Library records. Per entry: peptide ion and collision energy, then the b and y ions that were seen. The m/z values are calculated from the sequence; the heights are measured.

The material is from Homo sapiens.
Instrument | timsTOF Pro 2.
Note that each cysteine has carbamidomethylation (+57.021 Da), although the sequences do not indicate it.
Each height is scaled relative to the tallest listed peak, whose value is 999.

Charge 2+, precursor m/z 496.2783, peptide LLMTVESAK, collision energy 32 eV
305.182 626 y3
434.225 466 y4
533.293 542 y5
634.341 999 y6
765.381 584 y7
774.407 381 b7
878.465 296 y8

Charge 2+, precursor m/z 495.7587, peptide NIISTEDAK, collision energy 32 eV
218.150 999 y2
333.177 619 y3
462.219 813 y4
563.267 787 y5
650.299 955 y6
763.383 654 y7
876.467 168 y8

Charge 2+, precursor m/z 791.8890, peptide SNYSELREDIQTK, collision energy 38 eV
248.160 999 y2
365.146 438 b3
376.219 428 y3
489.303 666 y4
733.373 409 y6
850.405 533 b7
889.474 380 y7
979.448 580 b8
1002.558 95 y8
1094.475 799 b9
1131.600 428 y9
1207.559 466 b10
1218.632 390 y10
1436.665 247 b12

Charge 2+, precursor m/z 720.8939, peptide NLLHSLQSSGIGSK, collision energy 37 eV
291.166 765 y3
478.277 739 b4
548.304 999 y6
565.309 597 b5
635.336 714 y7
678.393 649 b6
763.394 311 y8
806.452 636 b7
876.479 584 y9
963.511 519 y10
1100.569 130 y11
1207.643 415 b12